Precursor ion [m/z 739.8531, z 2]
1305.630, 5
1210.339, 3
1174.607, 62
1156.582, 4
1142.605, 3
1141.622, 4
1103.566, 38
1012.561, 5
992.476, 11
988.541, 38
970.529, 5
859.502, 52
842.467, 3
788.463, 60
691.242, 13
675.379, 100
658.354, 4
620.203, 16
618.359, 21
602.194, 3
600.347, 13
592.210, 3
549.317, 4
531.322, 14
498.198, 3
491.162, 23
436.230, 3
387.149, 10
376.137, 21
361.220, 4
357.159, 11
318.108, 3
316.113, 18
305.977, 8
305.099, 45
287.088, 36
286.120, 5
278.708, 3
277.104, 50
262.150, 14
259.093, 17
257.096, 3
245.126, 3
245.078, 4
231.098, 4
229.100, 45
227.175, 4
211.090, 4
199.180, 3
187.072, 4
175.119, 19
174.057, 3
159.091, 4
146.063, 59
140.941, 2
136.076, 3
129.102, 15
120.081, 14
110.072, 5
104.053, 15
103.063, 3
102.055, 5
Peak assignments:
* 175.119 = y1 +R
* 262.150 = y2 +S
* 361.220 = y3 +V
* 531.322 = y5 +GL
* 618.359 = y6 +S
* 675.379 = y7 +G
* 788.463 = y8 +L
* 859.502 = y9 +A
* 988.541 = y10 +E
* 1103.566 = y11 +D
* 1174.607 = y12 +A
* 1305.630 = y13 +M
* 174.057 = b1 +(ac)-M
* 305.099 = b2 +M
* 376.137 = b3 +A
* 491.162 = b4 +D
* 620.203 = b5 +E
* 691.242 = b6 +A
* 245.126 = y2-NH3
* 600.347 = y6-H2O
* 658.354 = y7-NH3
* 842.467 = y9-NH3
* 970.529 = y10-H2O
* 1156.582 = y12-H2O
* 287.088 = b2-H2O
* 602.194 = b5-H2O
* 146.063 = a1
* 277.104 = a2
* 592.210 = a5
* 187.072 = internal-AD
* 245.078 = internal-DE
* 316.113 = internal-ADE
* 387.149 = internal-ADEA
* 102.055 = imm. E
* 104.053 = imm. M
Top hit: (ac)-MMADEALGSGLVSR
Conf.: good
Could also be: none
Mods: acetylation on the N-terminus | Molecular formula: C60H103N17O22S2 | Theoretical neutral mass: 1477.6905 Da | Precursor error: +0.8 ppm | Matched intensity: 80% | Bond coverage: 12 of 13 | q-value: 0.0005 | Protein: Delta(3,5)-Delta(2,4)-dienoyl-CoA isomerase, mitochondrial (ECH1, Q13011) | Protein's organism: Homo sapiens

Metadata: Sample source (organism): Homo sapiens. Sample conditions: run type: fraction series; material: kidney cortex biopsy, pooled; fraction: gel slice 17. The proteins had been digested by trypsin. Data were collected on Q Exactive HF.